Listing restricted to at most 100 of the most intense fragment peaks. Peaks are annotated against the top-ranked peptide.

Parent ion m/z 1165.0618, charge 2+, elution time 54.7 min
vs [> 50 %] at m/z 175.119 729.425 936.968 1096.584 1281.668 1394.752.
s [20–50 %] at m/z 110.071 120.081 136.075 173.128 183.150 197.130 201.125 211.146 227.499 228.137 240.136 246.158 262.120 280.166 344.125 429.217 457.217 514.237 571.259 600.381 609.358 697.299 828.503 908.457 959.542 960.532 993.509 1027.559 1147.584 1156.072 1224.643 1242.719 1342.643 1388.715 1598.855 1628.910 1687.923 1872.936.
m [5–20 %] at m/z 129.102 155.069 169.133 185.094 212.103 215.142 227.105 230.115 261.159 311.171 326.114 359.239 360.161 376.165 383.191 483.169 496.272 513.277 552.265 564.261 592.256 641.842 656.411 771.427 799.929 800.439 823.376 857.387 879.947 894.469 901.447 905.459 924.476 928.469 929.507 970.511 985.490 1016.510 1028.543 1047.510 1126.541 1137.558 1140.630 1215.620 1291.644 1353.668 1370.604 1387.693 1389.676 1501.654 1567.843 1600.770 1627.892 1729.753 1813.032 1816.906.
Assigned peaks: 110.07 = imm(H), 120.08 = imm(F), 173.13 = int(TV-CO), 175.12 = y(1), 201.13 = int(TV), 228.14 = int(IGG), 246.16 = y(2), 261.16 = int(FL), 326.11 = b(3)-H2O, 344.13 = b(3), 359.24 = y(3), 360.16 = int(MVE), 429.22 = a(4), 457.22 = b(4), 514.24 = b(5), 571.26 = b(6), 600.38 = y(5), 729.43 = y(6), 771.43 = y(13)^2, 799.93 = y(14)^2, 828.50 = y(7), 879.95 = y(15)^2, 908.46 = y(16)^2, 936.97 = y(17)^2, 959.54 = y(8), 993.51 = y(18)^2, 1096.58 = y(9), 1156.07 = prec-H2O^2, 1224.64 = y(10), 1281.67 = y(11), 1370.60 = b(13), 1394.75 = y(12), 1501.65 = b(14), 1598.86 = y(14), 1729.75 = b(16), 1872.94 = y(17)
Candidate peptides:
1. C(+39.99)TVIGGC(+57.02)GFLGQHMVEQLLAR (confidence 70%)

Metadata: The sample was sourced from Bos taurus. The sample: strain: Holstein; material: rumen epithelium. The proteins had been digested by trypsin. MS/MS on Q Exactive HF, fragmentation by HCD.